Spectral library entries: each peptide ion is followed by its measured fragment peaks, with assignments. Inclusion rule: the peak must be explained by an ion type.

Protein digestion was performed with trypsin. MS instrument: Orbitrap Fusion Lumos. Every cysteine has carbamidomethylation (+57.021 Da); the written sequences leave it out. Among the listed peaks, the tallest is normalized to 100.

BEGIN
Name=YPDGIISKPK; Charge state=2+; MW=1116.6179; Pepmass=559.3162
│ ProductMz │ rel. int. (%) │ annotation │
│ 129.102 │ 12 │ y1-H2O+ │
│ 130.085 │ 1 │ y1-NH3+ │
│ 136.075 │ 32 │ immonium Y │
│ 147.112 │ 3 │ y1+ │
│ 185.092 │ 3 │ int PD-CO │
│ 213.087 │ 11 │ int PD │
│ 216.134 │ 8 │ int SK │
│ 226.154 │ 7 │ y2-H2O+ │
│ 233.128 │ 12 │ a2+ │
│ 244.165 │ 22 │ y2+ │
│ 261.122 │ 5 │ b2+ │
│ 270.108 │ 6 │ int PDG │
│ 286.139 │ 5 │ int DGI │
│ 329.220 │ 3 │ int ISK │
│ 372.260 │ 5 │ y3+ │
│ 376.150 │ 5 │ b3+ │
│ 383.193 │ 11 │ int PDGI │
│ 399.221 │ 3 │ int DGII │
│ 429.254 │ 2 │ y8++ │
│ 433.171 │ 3 │ b4+ │
│ 459.290 │ 11 │ y4+ │
│ 486.258 │ 3 │ b9++ │
│ 496.277 │ 3 │ int PDGII │
│ 518.261 │ 10 │ a5+ │
│ 546.253 │ 4 │ b5+ │
│ 550.303 │ 7 │ prec-H2O++ │
│ 572.375 │ 27 │ y5+ │
│ 685.456 │ 3 │ y6+ │
│ 742.481 │ 23 │ y7+ │
│ 857.506 │ 41 │ y8+ │
│ 936.550 │ 12 │ y9-H2O+ │
│ 954.560 │ 100 │ y9+ │
END
How sure: confident, 99%

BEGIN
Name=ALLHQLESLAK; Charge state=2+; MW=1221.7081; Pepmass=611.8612
│ ProductMz │ rel. int. (%) │ annotation │
│ 110.071 │ 23 │ immonium H │
│ 129.102 │ 17 │ y1-H2O+ │
│ 130.086 │ 11 │ y1-NH3+ │
│ 147.113 │ 20 │ y1+ │
│ 157.133 │ 20 │ a2+ │
│ 185.128 │ 20 │ b2+ │
│ 200.138 │ 5 │ y2-H2O+ │
│ 218.150 │ 22 │ y2+ │
│ 223.154 │ 4 │ int LH-CO │
│ 251.149 │ 11 │ int LH │
│ 266.124 │ 7 │ int HQ │
│ 298.211 │ 2 │ b3+ │
│ 331.234 │ 4 │ y3+ │
│ 379.207 │ 6 │ int LHQ │
│ 407.277 │ 9 │ a4+ │
│ 418.265 │ 11 │ y4+ │
│ 435.270 │ 10 │ b4+ │
│ 454.254 │ 2 │ y8-H2O++ │
│ 508.250 │ 4 │ int HQLE │
│ 511.285 │ 3 │ y9-NH3++ │
│ 547.309 │ 7 │ y5+ │
│ 563.329 │ 14 │ b5+ │
│ 602.854 │ 2 │ prec-H2O++ │
│ 660.389 │ 20 │ y6+ │
│ 676.408 │ 9 │ b6+ │
│ 770.441 │ 4 │ y7-H2O+ │
│ 771.422 │ 11 │ y7-NH3+ │
│ 788.449 │ 38 │ y7+ │
│ 805.456 │ 12 │ b7+ │
│ 874.480 │ 15 │ b8-H2O+ │
│ 892.484 │ 19 │ b8+ │
│ 907.496 │ 2 │ y8-H2O+ │
│ 925.508 │ 100 │ y8+ │
│ 977.580 │ 3 │ a9+ │
│ 987.555 │ 11 │ b9-H2O+ │
│ 1005.567 │ 3 │ b9+ │
│ 1038.596 │ 35 │ y9+ │
│ 1059.571 │ 2 │ b10-NH3+ │
│ 1076.601 │ 3 │ b10+ │
│ 1151.676 │ 6 │ y10+ │
│ 1222.717 │ 63 │ prec+ │
END
How sure: confident, 99%

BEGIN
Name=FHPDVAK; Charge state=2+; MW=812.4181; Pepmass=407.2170
│ ProductMz │ rel. int. (%) │ annotation │
│ 110.071 │ 61 │ immonium H │
│ 120.081 │ 13 │ immonium F │
│ 129.102 │ 21 │ y1-H2O+ │
│ 130.086 │ 17 │ y1-NH3+ │
│ 147.113 │ 25 │ y1+ │
│ 185.092 │ 4 │ int PD-CO │
│ 200.140 │ 4 │ y2-H2O+ │
│ 213.087 │ 55 │ int PD │
│ 218.150 │ 23 │ y2+ │
│ 235.119 │ 3 │ int HP │
│ 257.139 │ 46 │ a2+ │
│ 285.134 │ 100 │ b2+ │
│ 312.155 │ 52 │ int PDV │
│ 317.218 │ 25 │ y3+ │
│ 383.192 │ 20 │ int PDVA │
│ 432.245 │ 10 │ y4+ │
│ 497.215 │ 4 │ b4+ │
│ 511.286 │ 3 │ y5-H2O+ │
│ 529.298 │ 72 │ y5+ │
│ 596.286 │ 4 │ b5+ │
│ 648.346 │ 4 │ y6-H2O+ │
│ 666.357 │ 17 │ y6+ │
END
How sure: confident, 99%

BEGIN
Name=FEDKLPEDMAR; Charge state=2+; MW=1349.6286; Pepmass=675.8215
│ ProductMz │ rel. int. (%) │ annotation │
│ 120.080 │ 10 │ immonium F │
│ 175.118 │ 4 │ y1+ │
│ 209.092 │ 2 │ int PE-H2O │
│ 227.101 │ 1 │ int PE │
│ 244.129 │ 14 │ int DK │
│ 249.123 │ 10 │ a2+ │
│ 277.118 │ 8 │ b2+ │
│ 342.128 │ 1 │ int PED │
│ 355.160 │ 2 │ int EDK-H2O │
│ 357.210 │ 4 │ int DKL │
│ 373.171 │ 1 │ int EDK │
│ 377.195 │ 12 │ y3+ │
│ 392.145 │ 6 │ b3+ │
│ 486.258 │ 1 │ int EDKL │
│ 492.220 │ 5 │ y4+ │
│ 502.227 │ 1 │ b4-H2O+ │
│ 520.238 │ 6 │ b4+ │
│ 537.765 │ 1 │ y9++ │
│ 544.202 │ 1 │ int PEDMA │
│ 602.282 │ 1 │ y10++ │
│ 615.310 │ 8 │ b5-H2O+ │
│ 621.265 │ 1 │ y5+ │
│ 633.323 │ 17 │ b5+ │
│ 700.305 │ 1 │ y6-H2O+ │
│ 701.291 │ 3 │ y6-NH3+ │
│ 718.317 │ 100 │ y6+ │
│ 831.400 │ 28 │ y7+ │
│ 959.491 │ 6 │ y8+ │
│ 1074.521 │ 11 │ y9+ │
END
How sure: confident, 99%

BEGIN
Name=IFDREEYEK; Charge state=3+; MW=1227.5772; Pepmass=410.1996
│ ProductMz │ rel. int. (%) │ annotation │
│ 101.107 │ 3 │ immonium K │
│ 102.055 │ 17 │ immonium E │
│ 120.081 │ 45 │ immonium F │
│ 129.102 │ 54 │ y1-H2O+ │
│ 130.086 │ 47 │ y1-NH3+ │
│ 136.075 │ 34 │ immonium Y │
│ 147.113 │ 47 │ y1+ │
│ 233.165 │ 13 │ a2+ │
│ 258.144 │ 27 │ y2-H2O+ │
│ 276.155 │ 10 │ y2+ │
│ 415.190 │ 3 │ int REE │
│ 418.197 │ 3 │ y6-H2O++ │
│ 419.204 │ 9 │ int FDR │
│ 439.218 │ 7 │ y3+ │
│ 530.220 │ 23 │ int DREE │
│ 548.243 │ 5 │ int FDRE │
│ 550.252 │ 6 │ y4-H2O+ │
│ 578.255 │ 3 │ int REEY │
│ 697.307 │ 4 │ y5+ │
│ 853.403 │ 18 │ y6+ │
│ 968.426 │ 25 │ y7+ │
│ 1097.492 │ 9 │ y8-H2O+ │
│ 1115.499 │ 100 │ y8+ │
END
How sure: confident, 99%

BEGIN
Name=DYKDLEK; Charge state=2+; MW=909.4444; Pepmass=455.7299
│ ProductMz │ rel. int. (%) │ annotation │
│ 101.107 │ 3 │ immonium K │
│ 102.054 │ 7 │ immonium E │
│ 129.102 │ 100 │ y1-H2O+ │
│ 130.086 │ 32 │ y1-NH3+ │
│ 136.076 │ 40 │ immonium Y │
│ 147.113 │ 45 │ y1+ │
│ 201.123 │ 7 │ int DL-CO │
│ 229.118 │ 8 │ int DL │
│ 243.133 │ 5 │ int LE │
│ 244.128 │ 4 │ int KD │
│ 251.102 │ 74 │ a2+ │
│ 258.146 │ 12 │ y2-H2O+ │
│ 276.155 │ 9 │ y2+ │
│ 292.165 │ 4 │ int YK │
│ 308.170 │ 6 │ y5-NH3++ │
│ 316.683 │ 7 │ y5++ │
│ 357.213 │ 5 │ int KDL │
│ 358.161 │ 4 │ int DLE │
│ 389.186 │ 5 │ b3-H2O+ │
│ 389.237 │ 16 │ y3+ │
│ 407.193 │ 7 │ b3+ │
│ 447.220 │ 4 │ prec-NH3++ │
│ 486.254 │ 15 │ y4-H2O+ │
│ 504.269 │ 40 │ y4+ │
│ 522.217 │ 15 │ b4+ │
│ 614.348 │ 6 │ y5-H2O+ │
│ 632.360 │ 59 │ y5+ │
│ 635.299 │ 8 │ b5+ │
│ 795.422 │ 46 │ y6+ │
END
How sure: confident, 99%